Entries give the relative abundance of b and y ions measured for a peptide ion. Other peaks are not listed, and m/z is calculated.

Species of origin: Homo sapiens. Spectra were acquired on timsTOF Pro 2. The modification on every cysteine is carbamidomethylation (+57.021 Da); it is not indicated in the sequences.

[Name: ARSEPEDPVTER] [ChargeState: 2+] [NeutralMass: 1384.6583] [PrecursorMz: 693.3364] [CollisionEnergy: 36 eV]
idx	Product m/z	Rel. Int.	annotation
1	541.273	5512	b5+
2	601.330	8075	y5+
3	716.357	1538	y6+
4	785.342	9999	b7+
5	942.453	9228	y8+
6	981.464	5771	b9+
7	1158.527	1153	y10+

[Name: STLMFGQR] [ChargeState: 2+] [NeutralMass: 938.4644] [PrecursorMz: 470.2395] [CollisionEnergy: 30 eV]
idx	Product m/z	Rel. Int.	annotation
1	302.171	6176	b3+
2	360.199	2844	y3+
3	433.212	3689	b4+
4	507.267	3466	y4+
5	638.308	9999	y5+
6	751.392	4221	y6+
7	852.440	2356	y7+

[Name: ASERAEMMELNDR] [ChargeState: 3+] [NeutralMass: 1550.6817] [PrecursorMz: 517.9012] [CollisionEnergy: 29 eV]
idx	Product m/z	Rel. Int.	annotation
1	404.189	9999	y3+
2	517.273	8280	y4+
3	518.215	7094	b9++
4	644.300	7416	b6+
5	646.315	7309	y5+
6	697.314	8388	y11++
7	740.830	9677	y12++
8	775.340	9569	b7+
9	777.356	9247	y6+
10	906.381	6450	b8+
11	908.396	4838	y7+
12	1035.423	6879	b9+
13	1037.439	3332	y8+

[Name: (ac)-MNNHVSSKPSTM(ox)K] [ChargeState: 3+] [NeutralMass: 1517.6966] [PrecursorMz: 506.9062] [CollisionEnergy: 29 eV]
idx	Product m/z	Rel. Int.	annotation
1	290.144	3718	y5++
2	294.148	5703	y2+
3	441.223	7758	y8++
4	539.203	2693	b4+
5	559.287	5576	y10++
6	579.281	5961	y5+
7	613.285	9999	b11++
8	616.309	8525	y11++
9	638.271	3205	b5+
10	673.330	7948	y12++
11	686.803	4357	b12++
12	725.304	5126	b6+
13	794.408	2500	y7+
14	812.336	4167	b7+